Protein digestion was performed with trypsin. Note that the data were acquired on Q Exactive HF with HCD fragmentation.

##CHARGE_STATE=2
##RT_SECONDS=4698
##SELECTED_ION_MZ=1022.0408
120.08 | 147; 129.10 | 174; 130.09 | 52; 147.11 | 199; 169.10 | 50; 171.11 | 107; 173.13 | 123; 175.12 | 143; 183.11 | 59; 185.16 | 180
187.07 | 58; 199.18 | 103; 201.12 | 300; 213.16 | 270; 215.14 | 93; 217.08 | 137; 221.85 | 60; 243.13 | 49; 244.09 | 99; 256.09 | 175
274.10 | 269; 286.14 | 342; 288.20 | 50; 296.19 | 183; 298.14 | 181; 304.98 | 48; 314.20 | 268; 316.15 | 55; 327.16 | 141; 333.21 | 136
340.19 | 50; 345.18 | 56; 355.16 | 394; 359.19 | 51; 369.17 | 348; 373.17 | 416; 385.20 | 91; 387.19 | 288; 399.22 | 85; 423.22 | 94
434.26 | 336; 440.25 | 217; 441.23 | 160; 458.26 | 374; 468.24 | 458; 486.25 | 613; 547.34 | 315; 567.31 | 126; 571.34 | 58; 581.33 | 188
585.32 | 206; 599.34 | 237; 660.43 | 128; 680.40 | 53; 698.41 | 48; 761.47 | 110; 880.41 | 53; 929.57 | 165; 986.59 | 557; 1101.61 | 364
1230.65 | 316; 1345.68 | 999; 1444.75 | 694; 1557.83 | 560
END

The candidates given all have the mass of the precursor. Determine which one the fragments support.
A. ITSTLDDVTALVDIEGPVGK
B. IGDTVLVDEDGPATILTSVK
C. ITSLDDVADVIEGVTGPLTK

The answer is B. Matched b and y ions: 2 for A, 19 for B and 2 for C.

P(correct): 0.99
Ion assignments: y1 (147.11) | y3 (333.21) | y4 (434.26) | y5 (547.34) | y6 (660.43) | y7 (761.47) | y9 (929.57) | y10 (986.59) | y11 (1101.61) | y12 (1230.65) | y13 (1345.68) | y14 (1444.75) | y15 (1557.83) | b2 (171.11) | b3 (286.14) | b4 (387.19) | b5 (486.25) | b6 (599.34) | b7 (698.41) | y1-H2O (129.10) | y1-NH3 (130.09) | b4-H2O (369.17) | b5-H2O (468.24) | b6-H2O (581.33) | b7-H2O (680.40) | a4 (359.19) | a5 (458.26) | a6 (571.34) | internal-PA (169.10) | internal-TV-CO (173.13) | internal-TV-H2O (183.11) | internal-VL-CO (185.16) | internal-TV (201.12) | internal-VL (213.16) | internal-TI (215.14) | internal-DT (217.08) | internal-GDT-H2O (256.09) | internal-GDT (274.10) | internal-TVL-H2O (296.19) | internal-DTV-H2O (298.14) | internal-TVL (314.20) | internal-DTV (316.15) | internal-GPAT (327.16) | internal-GDTV (373.17)